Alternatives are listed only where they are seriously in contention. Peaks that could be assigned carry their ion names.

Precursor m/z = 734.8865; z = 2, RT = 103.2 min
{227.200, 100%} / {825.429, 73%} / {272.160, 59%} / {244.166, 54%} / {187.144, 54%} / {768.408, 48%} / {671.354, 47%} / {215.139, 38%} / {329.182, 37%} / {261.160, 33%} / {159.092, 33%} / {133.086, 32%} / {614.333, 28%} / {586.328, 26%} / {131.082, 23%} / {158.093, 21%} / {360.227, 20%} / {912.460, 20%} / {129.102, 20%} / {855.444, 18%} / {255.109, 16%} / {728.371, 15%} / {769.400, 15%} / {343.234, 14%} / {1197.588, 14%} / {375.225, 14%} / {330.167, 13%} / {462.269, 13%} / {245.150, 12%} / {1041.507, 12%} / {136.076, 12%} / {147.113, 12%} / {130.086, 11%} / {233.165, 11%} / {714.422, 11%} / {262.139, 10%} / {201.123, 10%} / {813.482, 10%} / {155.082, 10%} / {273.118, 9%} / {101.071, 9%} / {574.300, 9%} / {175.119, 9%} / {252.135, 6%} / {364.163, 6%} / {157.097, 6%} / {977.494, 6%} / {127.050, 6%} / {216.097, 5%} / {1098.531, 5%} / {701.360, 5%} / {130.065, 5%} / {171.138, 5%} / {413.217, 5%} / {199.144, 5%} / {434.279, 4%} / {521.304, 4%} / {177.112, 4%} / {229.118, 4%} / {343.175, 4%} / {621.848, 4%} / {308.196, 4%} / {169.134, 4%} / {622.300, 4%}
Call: not identified
Neutral mass: 1467.758 Da

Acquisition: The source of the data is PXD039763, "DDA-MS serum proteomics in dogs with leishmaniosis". Species: Canis lupus familiaris. Experimental condition: material: serum; extract: SCX elution 100 mM NH4HCO3. Cleaved with trypsin. Tandem mass spectra were obtained on Q Exactive.